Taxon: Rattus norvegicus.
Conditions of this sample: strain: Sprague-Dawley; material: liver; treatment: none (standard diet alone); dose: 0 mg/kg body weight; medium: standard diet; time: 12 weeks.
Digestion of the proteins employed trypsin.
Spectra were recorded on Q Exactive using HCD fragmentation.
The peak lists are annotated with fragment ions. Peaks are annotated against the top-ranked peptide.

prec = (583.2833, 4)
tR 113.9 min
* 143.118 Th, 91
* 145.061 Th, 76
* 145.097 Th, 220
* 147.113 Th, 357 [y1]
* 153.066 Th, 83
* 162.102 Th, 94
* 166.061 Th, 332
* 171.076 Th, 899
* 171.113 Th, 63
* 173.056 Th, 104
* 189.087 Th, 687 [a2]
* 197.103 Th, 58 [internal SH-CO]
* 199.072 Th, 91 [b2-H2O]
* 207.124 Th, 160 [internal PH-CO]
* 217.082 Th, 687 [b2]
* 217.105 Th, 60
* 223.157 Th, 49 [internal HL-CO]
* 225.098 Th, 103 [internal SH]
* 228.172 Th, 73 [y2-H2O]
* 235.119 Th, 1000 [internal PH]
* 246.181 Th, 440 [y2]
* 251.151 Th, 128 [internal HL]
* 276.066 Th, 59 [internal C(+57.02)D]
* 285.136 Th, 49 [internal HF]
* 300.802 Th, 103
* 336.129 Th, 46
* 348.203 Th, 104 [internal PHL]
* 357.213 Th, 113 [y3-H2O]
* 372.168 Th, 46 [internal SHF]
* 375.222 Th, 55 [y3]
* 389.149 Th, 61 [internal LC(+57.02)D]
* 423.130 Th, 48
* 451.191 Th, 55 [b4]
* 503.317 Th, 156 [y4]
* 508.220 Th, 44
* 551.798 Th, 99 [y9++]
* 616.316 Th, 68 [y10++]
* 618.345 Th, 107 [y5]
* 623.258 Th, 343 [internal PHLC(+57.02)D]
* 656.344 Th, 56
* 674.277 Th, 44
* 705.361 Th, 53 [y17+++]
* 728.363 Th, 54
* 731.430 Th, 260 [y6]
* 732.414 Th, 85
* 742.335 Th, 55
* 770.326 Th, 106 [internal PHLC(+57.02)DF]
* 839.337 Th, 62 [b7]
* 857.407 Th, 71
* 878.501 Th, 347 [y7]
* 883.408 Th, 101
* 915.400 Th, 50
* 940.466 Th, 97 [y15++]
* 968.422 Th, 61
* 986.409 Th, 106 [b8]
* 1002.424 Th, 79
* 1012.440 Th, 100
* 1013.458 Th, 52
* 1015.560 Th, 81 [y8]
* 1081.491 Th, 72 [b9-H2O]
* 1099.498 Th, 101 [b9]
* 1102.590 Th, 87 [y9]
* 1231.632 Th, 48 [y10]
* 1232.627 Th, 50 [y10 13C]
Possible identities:
#1 TDPHLC(+57.02)DFLESHFLDKEVK (confidence 99%)
PTMs: carbamidomethylation on C6
Monoisotopic mass: 2329.1049 Da
Mass error: -0.3 ppm
Intensity explained: 68%
Neutral mass: 2329.104 Da
Residues the ladder does not order: T1-D2, P3-H4, L5-D7